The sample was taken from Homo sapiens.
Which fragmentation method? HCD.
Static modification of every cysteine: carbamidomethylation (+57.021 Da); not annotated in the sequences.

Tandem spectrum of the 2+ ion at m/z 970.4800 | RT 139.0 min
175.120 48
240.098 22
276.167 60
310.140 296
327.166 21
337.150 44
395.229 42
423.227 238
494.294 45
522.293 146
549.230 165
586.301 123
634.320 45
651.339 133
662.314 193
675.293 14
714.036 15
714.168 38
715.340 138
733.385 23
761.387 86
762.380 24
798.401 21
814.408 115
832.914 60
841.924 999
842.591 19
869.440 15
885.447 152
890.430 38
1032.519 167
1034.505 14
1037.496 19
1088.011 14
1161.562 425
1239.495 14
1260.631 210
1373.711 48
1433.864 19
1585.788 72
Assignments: y1+ 175.12; y2+ 276.17; y4+ 586.30; y5+ 715.34; y6+ 814.41; y7+ 885.45; y8+ 1032.52; y9+ 1161.56; y10+ 1260.63; y11+ 1373.71; y13+ 1585.79; y14++ 841.92; y14-H2O++ 832.91; b2-H2O+ 240.10; b3-H2O+ 337.15; b5-H2O+ 549.23; b6-H2O+ 662.31; b7-H2O+ 761.39; b8-H2O+ 890.43; b9-H2O+ 1037.50; a3+ 327.17; internal PPD 310.14; internal PPDL 423.23; internal PPDLV 522.29; internal PPDLVE 651.34
Assignment: Q(+0.98)QPPDLVEFAVEYFTR
Est. probability: 85%
Competing matches: QQ(+0.98)PPDLVEFAVEYFTR (prob. 15%)
PTMs: deamidation on Q1
Elemental formula: C90H130N20O28
Protein match: cAMP-dependent protein kinase type II-alpha regulatory subunit (PRKAR2A, P13861)
Residues: 24-39
Organism: Homo sapiens
Measured neutral mass: 1938.945 Da